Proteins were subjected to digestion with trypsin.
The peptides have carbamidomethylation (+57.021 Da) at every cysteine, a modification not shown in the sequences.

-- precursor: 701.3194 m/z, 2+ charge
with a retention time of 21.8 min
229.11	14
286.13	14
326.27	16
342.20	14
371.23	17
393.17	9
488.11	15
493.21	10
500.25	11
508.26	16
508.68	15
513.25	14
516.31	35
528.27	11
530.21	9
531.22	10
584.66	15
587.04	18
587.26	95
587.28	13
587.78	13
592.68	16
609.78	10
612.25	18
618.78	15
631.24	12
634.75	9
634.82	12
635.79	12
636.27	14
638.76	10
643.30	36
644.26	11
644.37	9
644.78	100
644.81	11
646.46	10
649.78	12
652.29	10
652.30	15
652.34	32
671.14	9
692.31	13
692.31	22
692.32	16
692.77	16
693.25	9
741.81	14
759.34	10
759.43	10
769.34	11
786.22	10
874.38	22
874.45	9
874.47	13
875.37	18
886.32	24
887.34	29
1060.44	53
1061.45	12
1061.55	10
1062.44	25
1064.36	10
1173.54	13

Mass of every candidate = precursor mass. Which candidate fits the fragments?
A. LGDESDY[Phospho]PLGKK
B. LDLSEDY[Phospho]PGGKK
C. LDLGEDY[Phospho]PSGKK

Pick C, LDLGEDY[Phospho]PSGKK. Matching b and y ions: 2 for A, 4 for B and 9 for C.

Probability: 99%
Annotated peaks: 342.20 b3, 488.11 internal EDY[Phospho], 493.21 y8-18^2, 516.31 y5, 528.27 b5, 587.26 y10^2, 643.30 b6, 644.78 y11^2, 652.34 precursor-98^2, 692.31 precursor-18^2, 759.34 y6, 886.32 b7, 1060.44 y9